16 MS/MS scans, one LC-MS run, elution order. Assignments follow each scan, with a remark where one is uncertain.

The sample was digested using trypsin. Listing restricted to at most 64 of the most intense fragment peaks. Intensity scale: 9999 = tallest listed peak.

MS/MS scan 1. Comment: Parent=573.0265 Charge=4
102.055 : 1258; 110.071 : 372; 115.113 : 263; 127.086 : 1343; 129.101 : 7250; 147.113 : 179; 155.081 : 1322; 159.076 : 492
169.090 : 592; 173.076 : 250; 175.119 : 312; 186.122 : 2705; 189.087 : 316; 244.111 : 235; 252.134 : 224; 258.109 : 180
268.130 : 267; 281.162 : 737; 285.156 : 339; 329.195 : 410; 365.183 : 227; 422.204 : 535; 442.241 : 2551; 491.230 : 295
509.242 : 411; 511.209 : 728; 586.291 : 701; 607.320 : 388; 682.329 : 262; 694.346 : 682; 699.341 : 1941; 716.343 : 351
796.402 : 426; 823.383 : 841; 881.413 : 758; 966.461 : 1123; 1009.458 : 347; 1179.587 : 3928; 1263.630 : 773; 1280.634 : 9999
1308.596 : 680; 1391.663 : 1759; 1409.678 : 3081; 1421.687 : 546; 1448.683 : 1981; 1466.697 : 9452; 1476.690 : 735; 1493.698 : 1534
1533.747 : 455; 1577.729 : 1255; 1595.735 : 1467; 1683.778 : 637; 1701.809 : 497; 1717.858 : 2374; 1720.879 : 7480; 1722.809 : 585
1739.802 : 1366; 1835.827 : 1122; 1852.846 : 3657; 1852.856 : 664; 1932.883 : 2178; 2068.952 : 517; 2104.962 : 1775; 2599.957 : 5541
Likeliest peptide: unidentified

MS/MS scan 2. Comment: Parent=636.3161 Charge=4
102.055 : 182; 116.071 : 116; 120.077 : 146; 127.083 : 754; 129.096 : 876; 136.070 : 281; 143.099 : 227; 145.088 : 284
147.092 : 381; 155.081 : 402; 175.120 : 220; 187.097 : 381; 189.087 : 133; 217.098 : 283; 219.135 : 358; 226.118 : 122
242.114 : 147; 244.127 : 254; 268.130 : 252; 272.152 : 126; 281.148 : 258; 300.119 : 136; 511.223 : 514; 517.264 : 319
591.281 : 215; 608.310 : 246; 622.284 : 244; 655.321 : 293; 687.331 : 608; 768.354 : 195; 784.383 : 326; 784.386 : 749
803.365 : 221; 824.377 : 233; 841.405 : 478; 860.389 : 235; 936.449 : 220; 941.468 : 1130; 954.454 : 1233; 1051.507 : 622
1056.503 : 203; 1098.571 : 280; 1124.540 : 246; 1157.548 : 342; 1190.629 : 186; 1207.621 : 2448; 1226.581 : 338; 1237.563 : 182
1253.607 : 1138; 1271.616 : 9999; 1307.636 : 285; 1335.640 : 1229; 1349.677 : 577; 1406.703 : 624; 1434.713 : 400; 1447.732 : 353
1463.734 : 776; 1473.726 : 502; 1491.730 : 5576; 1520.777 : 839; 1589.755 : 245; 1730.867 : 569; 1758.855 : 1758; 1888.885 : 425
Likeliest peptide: GPRGETGPAGRP[+15.9949]GEVGPP[+15.9949]GPP[+15.9949]GP[+15.9949]AGEK
Assignment confidence: speculative
Alternatives: GPRGETGP[+15.9949]AGRPGEVGPP[+15.9949]GPP[+15.9949]GP[+15.9949]AGEK, speculative
Peak labels, taking the likeliest candidate: imm E = 102.055, b3-18^2 = 147.092, b2 = 155.081, internal-GPA = 226.118, internal-GP[+15.9949]A = 242.114, internal-GPP[+15.9949] = 268.130, internal-P[+15.9949]GE = 300.119, y5 = 517.264, b7 = 655.321, y7 = 687.331, y8 = 784.383, y9-17 = 824.377, y9 = 841.405, y10-18 = 936.449, y10 = 954.454, y11 = 1051.507, precursor^2 = 1271.616, b14 = 1335.640, b15 = 1434.713, a16 = 1463.734, b16-18 = 1473.726, b16 = 1491.730, a19 = 1730.867, b19 = 1758.855

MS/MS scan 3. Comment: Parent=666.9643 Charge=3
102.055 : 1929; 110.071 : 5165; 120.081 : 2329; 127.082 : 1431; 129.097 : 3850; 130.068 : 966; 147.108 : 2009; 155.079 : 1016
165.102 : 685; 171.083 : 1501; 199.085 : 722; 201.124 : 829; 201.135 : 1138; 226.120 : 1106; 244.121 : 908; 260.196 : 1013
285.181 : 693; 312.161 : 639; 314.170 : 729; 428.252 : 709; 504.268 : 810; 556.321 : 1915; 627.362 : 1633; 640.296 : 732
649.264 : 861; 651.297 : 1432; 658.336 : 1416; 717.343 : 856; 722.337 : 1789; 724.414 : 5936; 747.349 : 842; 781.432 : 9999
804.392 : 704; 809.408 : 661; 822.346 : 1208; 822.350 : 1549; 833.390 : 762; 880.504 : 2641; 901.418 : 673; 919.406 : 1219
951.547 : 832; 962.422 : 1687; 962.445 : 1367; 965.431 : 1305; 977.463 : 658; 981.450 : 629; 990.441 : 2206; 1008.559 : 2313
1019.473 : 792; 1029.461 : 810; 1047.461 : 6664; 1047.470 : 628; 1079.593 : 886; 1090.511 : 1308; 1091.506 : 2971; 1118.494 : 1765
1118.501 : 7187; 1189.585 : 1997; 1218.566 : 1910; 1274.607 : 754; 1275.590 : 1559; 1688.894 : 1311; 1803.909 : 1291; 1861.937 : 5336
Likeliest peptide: SKDIGSESTEDQAM[+15.9949]EDIK
Assignment confidence: good
Theoretical neutral mass: 1997.8735 Da
Peak labels: imm E = 102.055, y4-17^2 = 244.121, y2 = 260.196, y4 = 504.268, y5 = 651.297, y6-64 = 658.336, b7 = 717.343, y6 = 722.337, y8 = 965.431

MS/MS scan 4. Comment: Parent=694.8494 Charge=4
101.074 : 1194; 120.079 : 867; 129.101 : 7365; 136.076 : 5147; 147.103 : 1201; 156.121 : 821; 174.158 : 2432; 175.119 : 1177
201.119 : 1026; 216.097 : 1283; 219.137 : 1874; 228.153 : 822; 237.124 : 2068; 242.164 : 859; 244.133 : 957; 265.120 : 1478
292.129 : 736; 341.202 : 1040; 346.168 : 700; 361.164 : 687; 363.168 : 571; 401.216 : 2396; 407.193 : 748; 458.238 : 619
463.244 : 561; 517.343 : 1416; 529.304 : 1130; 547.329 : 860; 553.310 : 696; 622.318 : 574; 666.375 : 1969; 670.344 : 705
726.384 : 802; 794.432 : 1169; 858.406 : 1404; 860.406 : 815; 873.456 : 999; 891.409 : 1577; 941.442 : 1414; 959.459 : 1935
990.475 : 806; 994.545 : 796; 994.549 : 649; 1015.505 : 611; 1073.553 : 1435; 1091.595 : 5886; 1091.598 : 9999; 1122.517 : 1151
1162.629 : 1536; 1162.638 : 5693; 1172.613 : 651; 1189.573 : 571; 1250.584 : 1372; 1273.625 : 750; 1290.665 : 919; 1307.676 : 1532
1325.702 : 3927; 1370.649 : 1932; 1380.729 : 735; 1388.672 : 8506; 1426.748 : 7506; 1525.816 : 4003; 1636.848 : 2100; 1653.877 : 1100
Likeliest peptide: VKDPETGMTYQVTYAPSLQHKPER picked at isotope +1
Assignment confidence: firm
Theoretical neutral mass: 2774.3698 Da
Peak labels: imm Y = 136.076, y1 = 175.119, internal-TY-28 = 237.124, internal-TY = 265.120, internal-YQ = 292.129, y3 = 401.216, y5 = 666.375, b6 = 670.344, y6 = 794.432, b8 = 858.406, b9-18 = 941.442, b9 = 959.459, y8 = 994.545, y9 = 1091.595, b10 = 1122.517, y10 = 1162.629, b11 = 1250.584, y11 = 1325.702, y12 = 1426.748, y13 = 1525.816, y14-17 = 1636.848, y14 = 1653.877

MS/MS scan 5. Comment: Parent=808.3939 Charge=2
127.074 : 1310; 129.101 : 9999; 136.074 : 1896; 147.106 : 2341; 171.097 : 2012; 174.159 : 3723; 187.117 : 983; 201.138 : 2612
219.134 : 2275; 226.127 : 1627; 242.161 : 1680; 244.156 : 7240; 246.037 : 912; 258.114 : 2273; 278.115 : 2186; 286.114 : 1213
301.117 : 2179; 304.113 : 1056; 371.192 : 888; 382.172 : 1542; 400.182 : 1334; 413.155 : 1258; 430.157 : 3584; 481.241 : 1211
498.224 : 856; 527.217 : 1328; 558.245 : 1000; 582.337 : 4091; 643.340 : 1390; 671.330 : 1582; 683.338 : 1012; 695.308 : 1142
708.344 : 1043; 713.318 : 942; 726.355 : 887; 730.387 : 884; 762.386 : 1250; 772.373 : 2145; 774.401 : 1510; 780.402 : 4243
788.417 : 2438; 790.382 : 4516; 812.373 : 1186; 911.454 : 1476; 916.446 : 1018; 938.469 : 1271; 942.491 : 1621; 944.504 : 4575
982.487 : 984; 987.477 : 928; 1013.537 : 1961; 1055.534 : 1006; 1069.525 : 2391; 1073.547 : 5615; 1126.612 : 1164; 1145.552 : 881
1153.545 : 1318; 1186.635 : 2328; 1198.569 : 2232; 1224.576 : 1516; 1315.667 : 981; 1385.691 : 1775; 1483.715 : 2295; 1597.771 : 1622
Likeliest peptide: GDQEIEGVTNETVPK
Assignment confidence: fair
Alternatives: GDQEIEGITNESVPK, speculative
Peak labels, taking the likeliest candidate: b3 = 301.117, b4 = 430.157, y7 = 788.417, y9 = 944.504, y10-18 = 1055.534, y10 = 1073.547, y11 = 1186.635, y12 = 1315.667

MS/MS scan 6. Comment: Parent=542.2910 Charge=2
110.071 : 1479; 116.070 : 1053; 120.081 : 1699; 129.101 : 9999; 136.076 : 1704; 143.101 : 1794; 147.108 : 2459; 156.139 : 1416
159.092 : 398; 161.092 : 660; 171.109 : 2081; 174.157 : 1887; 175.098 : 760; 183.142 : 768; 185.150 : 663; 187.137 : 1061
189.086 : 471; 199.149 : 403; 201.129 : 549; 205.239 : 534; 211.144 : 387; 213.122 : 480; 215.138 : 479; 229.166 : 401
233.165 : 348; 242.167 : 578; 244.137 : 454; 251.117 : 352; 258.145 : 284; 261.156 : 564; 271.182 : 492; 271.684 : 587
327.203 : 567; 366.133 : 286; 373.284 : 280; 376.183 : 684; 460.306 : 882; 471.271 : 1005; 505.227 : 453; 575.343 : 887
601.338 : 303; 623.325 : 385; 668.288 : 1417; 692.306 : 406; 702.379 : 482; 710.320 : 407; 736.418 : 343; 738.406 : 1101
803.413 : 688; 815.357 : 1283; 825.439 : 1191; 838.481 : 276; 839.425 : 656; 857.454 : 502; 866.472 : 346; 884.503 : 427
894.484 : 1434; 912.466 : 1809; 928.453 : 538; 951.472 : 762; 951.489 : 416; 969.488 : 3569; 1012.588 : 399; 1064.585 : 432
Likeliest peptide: LGSSYDSLIK picked at isotope +1
Assignment confidence: firm
Theoretical neutral mass: 1081.5655 Da
Peak labels: y1-18 = 129.101, imm Y = 136.076, b3 = 258.145, internal-SYD = 366.133, y3 = 373.284, y4 = 460.306, y5 = 575.343, y6 = 738.406, y7 = 825.439, y8 = 912.466, y9-18 = 951.472, y9 = 969.488

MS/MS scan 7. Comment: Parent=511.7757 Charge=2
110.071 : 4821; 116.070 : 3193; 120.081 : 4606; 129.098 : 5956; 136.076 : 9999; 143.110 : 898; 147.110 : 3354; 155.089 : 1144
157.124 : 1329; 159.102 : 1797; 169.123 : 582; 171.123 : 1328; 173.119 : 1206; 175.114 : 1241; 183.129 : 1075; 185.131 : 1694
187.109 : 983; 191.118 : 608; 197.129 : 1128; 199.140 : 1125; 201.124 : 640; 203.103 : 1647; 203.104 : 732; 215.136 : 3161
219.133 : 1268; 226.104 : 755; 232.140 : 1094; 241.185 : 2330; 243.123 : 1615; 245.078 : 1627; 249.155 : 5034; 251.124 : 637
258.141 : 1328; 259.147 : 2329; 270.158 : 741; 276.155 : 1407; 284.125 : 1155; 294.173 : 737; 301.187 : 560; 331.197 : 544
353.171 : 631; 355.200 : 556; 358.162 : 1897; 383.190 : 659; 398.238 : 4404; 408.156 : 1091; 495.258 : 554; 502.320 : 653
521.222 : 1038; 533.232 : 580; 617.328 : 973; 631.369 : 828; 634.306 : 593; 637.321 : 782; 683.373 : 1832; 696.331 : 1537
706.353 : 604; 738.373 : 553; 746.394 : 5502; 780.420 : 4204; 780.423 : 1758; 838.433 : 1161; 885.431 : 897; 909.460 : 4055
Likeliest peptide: LYDELIEK
Assignment confidence: firm
Theoretical neutral mass: 1021.5332 Da
Peak labels: imm Y = 136.076, y1 = 147.110, a2 = 249.155, y2-18 = 258.141, b2-18 = 259.147, y2 = 276.155, internal-DEL = 358.162, y4 = 502.320, b4 = 521.222, y5 = 631.369, b5 = 634.306, y6 = 746.394, y7 = 909.460

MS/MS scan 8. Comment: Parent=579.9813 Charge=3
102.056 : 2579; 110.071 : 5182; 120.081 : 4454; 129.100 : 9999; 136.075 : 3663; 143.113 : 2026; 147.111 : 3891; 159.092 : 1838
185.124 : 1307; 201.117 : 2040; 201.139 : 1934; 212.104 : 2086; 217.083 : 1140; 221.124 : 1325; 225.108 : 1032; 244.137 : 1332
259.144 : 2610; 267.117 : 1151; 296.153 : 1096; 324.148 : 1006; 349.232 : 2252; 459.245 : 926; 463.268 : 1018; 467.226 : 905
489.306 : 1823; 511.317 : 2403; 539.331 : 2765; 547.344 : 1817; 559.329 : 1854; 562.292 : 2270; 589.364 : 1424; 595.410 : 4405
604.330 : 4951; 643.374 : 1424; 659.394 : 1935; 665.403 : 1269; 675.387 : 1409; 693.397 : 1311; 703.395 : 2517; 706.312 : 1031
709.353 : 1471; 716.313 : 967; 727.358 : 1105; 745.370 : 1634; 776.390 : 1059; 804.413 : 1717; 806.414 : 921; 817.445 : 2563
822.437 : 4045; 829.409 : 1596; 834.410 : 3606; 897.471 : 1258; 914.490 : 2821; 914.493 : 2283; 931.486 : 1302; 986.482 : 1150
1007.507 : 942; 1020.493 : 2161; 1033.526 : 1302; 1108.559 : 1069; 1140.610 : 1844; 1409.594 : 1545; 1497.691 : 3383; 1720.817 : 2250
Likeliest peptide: LLEHSIEPNVDLQTK picked at isotope +2
Assignment confidence: firm
Theoretical neutral mass: 1734.9152 Da
Peak labels: imm E = 102.056, imm H = 110.071, y1 = 147.111, internal-LEHS = 467.226, y4 = 489.306, b5-18 = 562.292, y5 = 604.330, b6-18 = 675.387, b6 = 693.397, y6 = 703.395, b7-18 = 804.413, y7 = 817.445, b7 = 822.437, y8-17 = 897.471, y8 = 914.493, b9 = 1033.526

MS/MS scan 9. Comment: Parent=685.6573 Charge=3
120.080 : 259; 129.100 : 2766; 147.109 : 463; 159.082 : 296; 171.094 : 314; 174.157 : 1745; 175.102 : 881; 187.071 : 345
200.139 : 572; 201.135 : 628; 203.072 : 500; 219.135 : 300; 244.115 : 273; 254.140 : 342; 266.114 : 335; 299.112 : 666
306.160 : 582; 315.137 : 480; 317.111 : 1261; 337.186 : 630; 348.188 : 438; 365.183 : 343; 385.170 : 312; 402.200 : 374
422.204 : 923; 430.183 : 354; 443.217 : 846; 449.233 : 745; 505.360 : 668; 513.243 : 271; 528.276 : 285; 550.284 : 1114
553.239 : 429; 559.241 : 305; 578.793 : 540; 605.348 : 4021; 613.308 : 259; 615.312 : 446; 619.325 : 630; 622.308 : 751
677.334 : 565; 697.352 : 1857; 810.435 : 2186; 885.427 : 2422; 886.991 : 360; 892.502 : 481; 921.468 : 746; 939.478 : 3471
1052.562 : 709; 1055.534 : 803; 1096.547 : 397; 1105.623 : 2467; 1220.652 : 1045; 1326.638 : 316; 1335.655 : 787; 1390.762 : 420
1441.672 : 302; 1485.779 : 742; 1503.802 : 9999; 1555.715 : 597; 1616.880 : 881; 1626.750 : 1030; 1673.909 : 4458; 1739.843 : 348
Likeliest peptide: ADQLANDTESSLKEFEEK picked at isotope +1
Assignment confidence: good
Theoretical neutral mass: 2052.9488 Da
Peak labels: imm F = 120.080, b2 = 187.071, y10^2 = 613.308, y9 = 1096.547, y11 = 1326.638, y12 = 1441.672, y13 = 1555.715, y14 = 1626.750, y15 = 1739.843

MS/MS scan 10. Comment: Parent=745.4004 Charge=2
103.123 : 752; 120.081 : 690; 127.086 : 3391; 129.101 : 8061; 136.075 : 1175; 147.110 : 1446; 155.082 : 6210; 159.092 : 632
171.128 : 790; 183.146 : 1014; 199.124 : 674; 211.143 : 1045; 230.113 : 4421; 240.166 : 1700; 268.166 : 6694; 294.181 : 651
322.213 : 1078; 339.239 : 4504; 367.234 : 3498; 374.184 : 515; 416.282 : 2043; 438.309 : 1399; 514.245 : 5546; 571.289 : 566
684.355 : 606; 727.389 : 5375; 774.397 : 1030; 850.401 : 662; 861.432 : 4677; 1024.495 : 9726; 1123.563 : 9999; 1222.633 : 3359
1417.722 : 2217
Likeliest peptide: GPLVVYSQDN[+0.9840]GLVK
Assignment confidence: good
Theoretical neutral mass: 1488.7824 Da
Peak labels: a2 = 127.086, y1-18 = 129.101, imm Y = 136.075, y1 = 147.110, b2 = 155.082, internal-PL = 211.143, b3 = 268.166, a4 = 339.239, b4 = 367.234, y4 = 416.282, y7 = 774.397, y8 = 861.432, y9 = 1024.495, y10 = 1123.563, y11 = 1222.633

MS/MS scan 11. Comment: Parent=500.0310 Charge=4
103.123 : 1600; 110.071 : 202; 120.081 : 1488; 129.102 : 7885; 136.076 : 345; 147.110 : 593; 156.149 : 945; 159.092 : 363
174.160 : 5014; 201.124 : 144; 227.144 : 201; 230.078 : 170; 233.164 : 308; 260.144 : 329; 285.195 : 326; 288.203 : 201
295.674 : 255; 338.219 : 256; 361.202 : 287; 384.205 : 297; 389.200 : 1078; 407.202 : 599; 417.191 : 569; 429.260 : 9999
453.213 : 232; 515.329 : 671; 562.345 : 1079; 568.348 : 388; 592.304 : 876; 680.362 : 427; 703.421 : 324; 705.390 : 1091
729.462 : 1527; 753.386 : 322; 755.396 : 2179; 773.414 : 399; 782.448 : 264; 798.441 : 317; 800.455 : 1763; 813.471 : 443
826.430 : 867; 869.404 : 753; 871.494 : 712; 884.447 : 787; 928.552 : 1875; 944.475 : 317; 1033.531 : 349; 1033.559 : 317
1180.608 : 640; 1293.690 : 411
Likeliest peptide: KHNPLILFDNVISDKSR picked at isotope +1
Assignment confidence: good
Theoretical neutral mass: 1995.0902 Da
Peak labels: imm H = 110.071, imm F = 120.081, b5^2 = 295.674, y5 = 592.304, b6 = 703.421, y6 = 705.390, y14-17^2 = 800.455, y9 = 1033.531, y10 = 1180.608, y11 = 1293.690

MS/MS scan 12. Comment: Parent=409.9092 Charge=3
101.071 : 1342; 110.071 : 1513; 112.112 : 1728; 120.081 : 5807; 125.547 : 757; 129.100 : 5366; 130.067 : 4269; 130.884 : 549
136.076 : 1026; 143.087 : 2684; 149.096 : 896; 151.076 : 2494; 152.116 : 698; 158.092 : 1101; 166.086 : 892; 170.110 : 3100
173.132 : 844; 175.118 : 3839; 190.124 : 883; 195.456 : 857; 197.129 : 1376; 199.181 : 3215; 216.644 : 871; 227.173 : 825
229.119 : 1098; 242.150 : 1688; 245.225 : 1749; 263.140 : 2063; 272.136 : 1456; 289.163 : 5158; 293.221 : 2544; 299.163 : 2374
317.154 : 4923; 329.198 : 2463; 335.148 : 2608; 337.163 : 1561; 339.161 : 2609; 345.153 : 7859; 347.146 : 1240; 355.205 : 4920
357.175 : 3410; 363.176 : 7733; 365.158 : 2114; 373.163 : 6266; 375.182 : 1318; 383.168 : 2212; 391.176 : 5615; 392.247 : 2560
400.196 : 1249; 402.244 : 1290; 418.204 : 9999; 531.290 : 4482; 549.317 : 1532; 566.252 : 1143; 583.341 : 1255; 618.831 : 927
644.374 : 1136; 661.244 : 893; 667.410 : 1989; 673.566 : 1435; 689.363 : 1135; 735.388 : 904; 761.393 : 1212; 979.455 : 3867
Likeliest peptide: LIQLDLIENR picked at isotope +1
Assignment confidence: firm
Theoretical neutral mass: 1225.7030 Da
Peak labels: imm Q = 101.071, y1-17 = 158.092, y1 = 175.118, a2 = 199.181, b2 = 227.173, y2-17 = 272.136, y2 = 289.163, internal-QLD = 357.175, y3-18 = 400.196, y3 = 418.204, y4 = 531.290, b5 = 583.341, y5 = 644.374

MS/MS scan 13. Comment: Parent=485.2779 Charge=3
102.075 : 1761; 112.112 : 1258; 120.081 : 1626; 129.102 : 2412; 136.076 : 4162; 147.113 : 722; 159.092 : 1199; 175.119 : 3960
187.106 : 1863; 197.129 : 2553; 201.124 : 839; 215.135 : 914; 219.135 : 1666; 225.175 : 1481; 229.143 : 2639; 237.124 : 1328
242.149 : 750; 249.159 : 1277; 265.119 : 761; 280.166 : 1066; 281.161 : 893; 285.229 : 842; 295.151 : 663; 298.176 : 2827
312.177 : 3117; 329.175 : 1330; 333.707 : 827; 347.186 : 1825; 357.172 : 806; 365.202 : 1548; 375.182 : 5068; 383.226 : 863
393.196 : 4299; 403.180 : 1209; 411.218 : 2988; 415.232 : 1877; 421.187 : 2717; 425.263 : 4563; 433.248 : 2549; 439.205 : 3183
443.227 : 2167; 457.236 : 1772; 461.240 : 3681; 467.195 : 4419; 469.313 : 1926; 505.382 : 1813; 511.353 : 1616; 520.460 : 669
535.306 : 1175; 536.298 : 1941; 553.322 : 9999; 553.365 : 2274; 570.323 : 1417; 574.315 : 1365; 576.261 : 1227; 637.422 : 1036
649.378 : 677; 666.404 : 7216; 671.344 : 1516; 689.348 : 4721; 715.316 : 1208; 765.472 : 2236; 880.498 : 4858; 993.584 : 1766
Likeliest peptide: [+26.0157]-LGTYIDVLQIHR
Assignment confidence: good
Theoretical neutral mass: 1452.8089 Da
Peak labels: a1 = 112.112, imm Y = 136.076, y1 = 175.119, b2 = 197.129, internal-TY-28 = 237.124, internal-LQ = 242.149, internal-TY = 265.119, b3-18 = 280.166, y2-17 = 295.151, b3 = 298.176, y2 = 312.177, y5^2 = 333.707, y3 = 425.263, a4 = 433.248, b4-18 = 443.227, b4 = 461.240, y4-18 = 535.306, y4-17 = 536.298, y4 = 553.322, y5-17 = 649.378, y5 = 666.404, b6-18 = 671.344, b6 = 689.348, y6 = 765.472, y7 = 880.498, y8 = 993.584

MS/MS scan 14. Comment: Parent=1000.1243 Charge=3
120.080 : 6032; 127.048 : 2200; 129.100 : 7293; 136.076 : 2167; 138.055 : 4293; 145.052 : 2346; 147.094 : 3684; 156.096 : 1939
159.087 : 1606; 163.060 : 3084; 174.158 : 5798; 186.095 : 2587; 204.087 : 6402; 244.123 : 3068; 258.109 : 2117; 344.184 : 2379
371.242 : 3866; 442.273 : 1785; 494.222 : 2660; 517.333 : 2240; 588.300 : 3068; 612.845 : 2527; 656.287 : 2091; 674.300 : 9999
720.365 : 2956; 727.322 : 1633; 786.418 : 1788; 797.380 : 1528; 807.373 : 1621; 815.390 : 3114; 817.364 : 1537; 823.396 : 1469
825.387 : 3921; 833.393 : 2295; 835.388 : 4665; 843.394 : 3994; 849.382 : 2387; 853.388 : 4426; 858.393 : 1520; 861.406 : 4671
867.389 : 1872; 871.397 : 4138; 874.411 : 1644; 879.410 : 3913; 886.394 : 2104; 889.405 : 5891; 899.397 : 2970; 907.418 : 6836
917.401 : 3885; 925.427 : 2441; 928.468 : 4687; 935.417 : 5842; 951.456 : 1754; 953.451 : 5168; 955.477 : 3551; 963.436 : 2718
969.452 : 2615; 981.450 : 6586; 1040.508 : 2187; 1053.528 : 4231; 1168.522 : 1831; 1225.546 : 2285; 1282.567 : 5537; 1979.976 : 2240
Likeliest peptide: GLGNQEQELALDFGNEGGDFADDYAPVR picked at isotope +1
Assignment confidence: good
Theoretical neutral mass: 2996.3424 Da
Peak labels: imm F = 120.080, imm Y = 136.076, y3 = 371.242, y4 = 442.273, y6 = 720.365, y7 = 835.388, y8-17 = 889.405, b9-18 = 951.456, b9 = 969.452, b10 = 1040.508, y10 = 1168.522, y11 = 1225.546, y12 = 1282.567

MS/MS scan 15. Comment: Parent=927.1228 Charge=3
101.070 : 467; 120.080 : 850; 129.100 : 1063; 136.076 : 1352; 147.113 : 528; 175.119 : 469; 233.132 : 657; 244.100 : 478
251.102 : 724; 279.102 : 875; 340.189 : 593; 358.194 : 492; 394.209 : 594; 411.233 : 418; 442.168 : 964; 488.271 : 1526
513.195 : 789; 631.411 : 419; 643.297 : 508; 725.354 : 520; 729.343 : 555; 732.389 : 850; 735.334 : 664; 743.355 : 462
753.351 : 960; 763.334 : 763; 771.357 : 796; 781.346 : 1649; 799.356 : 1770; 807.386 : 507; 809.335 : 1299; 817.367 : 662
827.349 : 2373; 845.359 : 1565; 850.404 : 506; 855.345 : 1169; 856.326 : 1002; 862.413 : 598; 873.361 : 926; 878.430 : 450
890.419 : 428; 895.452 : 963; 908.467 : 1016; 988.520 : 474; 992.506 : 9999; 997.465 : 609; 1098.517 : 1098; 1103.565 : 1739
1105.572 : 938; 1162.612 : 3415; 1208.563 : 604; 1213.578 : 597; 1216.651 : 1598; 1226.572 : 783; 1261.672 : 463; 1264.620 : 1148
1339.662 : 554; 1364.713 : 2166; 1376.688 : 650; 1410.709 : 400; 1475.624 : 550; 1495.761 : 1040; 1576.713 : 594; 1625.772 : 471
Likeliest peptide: DSTPLETNSSIQQDVGLPYEDLLSR picked at isotope +2
Assignment confidence: good
Theoretical neutral mass: 2776.3403 Da
Peak labels: imm Q = 101.070, imm Y = 136.076, y1 = 175.119, internal-PLE = 340.189, b6 = 643.297, y6 = 732.389, y7-17 = 878.430, y7 = 895.452, y16-17^2 = 908.467, y8 = 992.506, y10 = 1162.612, y11 = 1261.672

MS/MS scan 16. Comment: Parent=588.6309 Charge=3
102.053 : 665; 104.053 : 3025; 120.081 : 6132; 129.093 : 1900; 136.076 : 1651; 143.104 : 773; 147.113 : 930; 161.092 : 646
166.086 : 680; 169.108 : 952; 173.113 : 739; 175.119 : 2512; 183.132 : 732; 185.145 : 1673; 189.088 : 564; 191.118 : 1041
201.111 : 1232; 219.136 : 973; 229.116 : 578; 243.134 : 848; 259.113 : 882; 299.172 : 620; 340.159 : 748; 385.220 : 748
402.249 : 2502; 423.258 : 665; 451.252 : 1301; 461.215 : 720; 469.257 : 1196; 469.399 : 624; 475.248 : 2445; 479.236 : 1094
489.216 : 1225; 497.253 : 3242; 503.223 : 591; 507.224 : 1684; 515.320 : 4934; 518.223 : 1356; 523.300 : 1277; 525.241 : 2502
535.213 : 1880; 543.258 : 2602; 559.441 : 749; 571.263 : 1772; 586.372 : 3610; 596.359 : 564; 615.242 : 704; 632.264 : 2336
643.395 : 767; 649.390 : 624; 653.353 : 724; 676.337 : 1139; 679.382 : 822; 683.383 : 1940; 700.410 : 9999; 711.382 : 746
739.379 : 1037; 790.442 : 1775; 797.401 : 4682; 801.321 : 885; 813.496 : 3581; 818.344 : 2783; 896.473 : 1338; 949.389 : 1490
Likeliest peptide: NPQYEWMLNALNLR picked at isotope +2
Assignment confidence: firm
Theoretical neutral mass: 1760.8668 Da
Peak labels: imm E = 102.053, imm M = 104.053, imm Y = 136.076, y1 = 175.119, internal-LNA = 299.172, b3 = 340.159, y3-17 = 385.220, y3 = 402.249, b4 = 503.223, y4 = 515.320, internal-PQYE = 518.223, y5 = 586.372, b5-17 = 615.242, b5 = 632.264, y6-17 = 683.383, y6 = 700.410, b6-17 = 801.321, y7 = 813.496, b6 = 818.344, b7 = 949.389